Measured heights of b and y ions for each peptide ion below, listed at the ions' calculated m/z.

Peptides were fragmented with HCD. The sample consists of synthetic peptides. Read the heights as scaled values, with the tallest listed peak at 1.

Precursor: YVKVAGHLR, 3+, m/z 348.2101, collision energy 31
175.12: 0.367 = y1, 213.13: 0.133 = y3 2+, 241.65: 0.050 = y4 2+, 263.14: 0.033 = b2
277.16: 0.100 = y5 2+, 288.20: 0.217 = y2, 326.70: 0.083 = y6 2+, 390.75: 0.283 = y7 2+
425.26: 0.083 = y3, 440.28: 0.033 = y8 2+, 482.28: 0.300 = y4, 553.32: 1.000 = y5
652.39: 0.733 = y6, 780.48: 0.033 = y7

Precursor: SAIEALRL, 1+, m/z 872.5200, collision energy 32
272.16: 0.320 = b3, 288.20: 0.170 = y2, 401.20: 0.330 = b4, 401.29: 0.090 = y3
472.24: 0.840 = b5, 472.32: 1.000 = y4, 585.32: 0.300 = b6, 601.37: 0.090 = y5
741.43: 0.660 = b7

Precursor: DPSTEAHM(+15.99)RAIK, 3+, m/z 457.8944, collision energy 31
147.11: 0.160 = y1, 213.09: 0.200 = b2, 260.20: 0.020 = y2, 300.12: 0.090 = b3
317.69: 0.020 = y5 2+, 331.23: 0.020 = y3, 386.22: 0.110 = y6 2+, 421.74: 0.170 = y7 2+
486.26: 0.110 = y8 2+, 487.34: 0.030 = y4, 536.78: 0.330 = y9 2+, 580.30: 1.000 = y10 2+
613.29: 0.030 = b11 2+, 628.82: 0.090 = y11 2+, 634.37: 0.040 = y5, 771.43: 0.040 = y6
842.47: 0.020 = y7, 971.51: 0.010 = y8

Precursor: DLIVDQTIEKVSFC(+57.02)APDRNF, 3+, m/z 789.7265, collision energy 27
166.09: 0.200 = y1, 229.12: 0.582 = b2, 324.66: 0.109 = y5 2+, 342.20: 0.473 = b3
436.23: 0.055 = y3, 441.27: 0.109 = b4, 513.73: 0.073 = y8 2+, 556.30: 0.055 = b5
578.32: 0.091 = b10 2+, 648.31: 0.600 = y5, 671.37: 0.055 = b12 2+, 719.35: 0.255 = y6
735.35: 0.109 = y12 2+, 785.40: 0.055 = b7, 791.89: 0.073 = y13 2+, 842.41: 0.218 = y14 2+
879.38: 0.273 = y7, 906.44: 0.218 = y15 2+, 963.95: 0.836 = y16 2+, 1013.49: 1.000 = y17 2+
1026.45: 0.146 = y8, 1070.03: 0.273 = y18 2+, 1113.48: 0.273 = y9, 1341.73: 0.055 = b12

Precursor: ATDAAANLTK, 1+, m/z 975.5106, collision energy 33
147.11: 0.100 = y1, 173.09: 0.070 = b2, 248.16: 0.480 = y2, 288.12: 0.480 = b3
359.16: 0.810 = b4, 361.24: 0.350 = y3, 430.19: 1.000 = b5, 475.29: 0.970 = y4
501.23: 0.680 = b6, 546.32: 0.780 = y5, 615.27: 0.560 = b7, 617.36: 0.360 = y6
688.40: 0.420 = y7, 728.36: 0.600 = b8, 803.43: 0.110 = y8, 829.41: 0.080 = b9
904.47: 0.040 = y9

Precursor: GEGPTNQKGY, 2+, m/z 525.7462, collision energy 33
182.08: 0.400 = y1, 187.07: 0.570 = b2, 239.10: 0.390 = y2, 244.09: 0.160 = b3
305.15: 0.020 = y5 2+, 341.15: 0.020 = b4, 355.68: 0.030 = y6 2+, 367.20: 0.430 = y3
404.20: 1.000 = y7 2+, 432.71: 0.850 = y8 2+, 435.21: 0.050 = b9 2+, 442.19: 0.030 = b5
495.26: 0.220 = y4, 497.24: 0.020 = y9 2+, 556.24: 0.030 = b6, 609.30: 0.590 = y5
684.29: 0.050 = b7, 710.35: 0.630 = y6, 807.40: 0.360 = y7, 812.39: 0.040 = b8
864.42: 0.750 = y8, 869.41: 0.130 = b9

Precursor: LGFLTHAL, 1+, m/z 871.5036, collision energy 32
318.18: 0.330 = b3, 340.20: 1.000 = y3, 441.25: 0.430 = y4, 532.31: 0.070 = b5
554.33: 0.130 = y5, 669.37: 0.470 = b6, 701.40: 0.070 = y6, 740.41: 0.670 = b7
758.42: 0.140 = y7

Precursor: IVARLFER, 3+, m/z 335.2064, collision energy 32
175.12: 0.390 = y1, 226.12: 0.040 = y3 2+, 360.71: 0.050 = y5 2+, 396.23: 0.580 = y6 2+
440.30: 0.040 = b4, 445.76: 1.000 = y7 2+, 451.23: 0.100 = y3, 564.31: 0.300 = y4

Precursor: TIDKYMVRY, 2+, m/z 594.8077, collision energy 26
182.08: 0.160 = y1, 215.14: 0.240 = b2, 330.17: 0.150 = b3, 338.18: 0.070 = y2
430.23: 0.190 = y6 2+, 437.25: 0.080 = y3, 458.26: 0.070 = b4, 487.74: 0.660 = y7 2+
504.27: 0.230 = b8 2+, 544.28: 0.150 = y8 2+, 568.29: 0.330 = y4, 621.32: 0.090 = b5
731.35: 0.720 = y5, 752.36: 0.030 = b6, 851.43: 0.040 = b7, 859.45: 0.260 = y6
974.48: 1.000 = y7

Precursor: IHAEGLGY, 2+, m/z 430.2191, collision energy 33
182.08: 1.000 = y1, 239.10: 0.520 = y2, 251.15: 0.370 = b2, 322.19: 0.180 = b3
451.23: 0.050 = b4, 508.25: 0.370 = b5, 621.34: 0.110 = b6, 678.36: 0.100 = b7

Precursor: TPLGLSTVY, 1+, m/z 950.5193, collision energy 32
182.08: 0.030 = y1, 199.11: 0.230 = b2, 281.15: 0.070 = y2, 312.19: 0.270 = b3
369.21: 1.000 = b4, 382.20: 0.020 = y3, 469.23: 0.020 = y4, 482.30: 0.610 = b5
569.33: 0.230 = b6, 670.38: 0.090 = b7, 769.45: 0.070 = b8, 849.47: 0.060 = y8

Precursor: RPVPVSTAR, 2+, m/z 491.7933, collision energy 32
175.12: 0.540 = y1, 225.64: 0.030 = b4 2+, 246.16: 0.040 = y2, 254.16: 0.030 = b2
275.18: 0.020 = b5 2+, 315.68: 0.090 = y6 2+, 353.23: 0.150 = b3, 413.74: 0.030 = y8 2+
434.24: 0.040 = y4, 549.35: 0.120 = b5, 630.36: 0.440 = y6, 636.38: 0.100 = b6
729.43: 0.100 = y7, 737.43: 0.160 = b7, 808.47: 0.240 = b8, 826.48: 1.000 = y8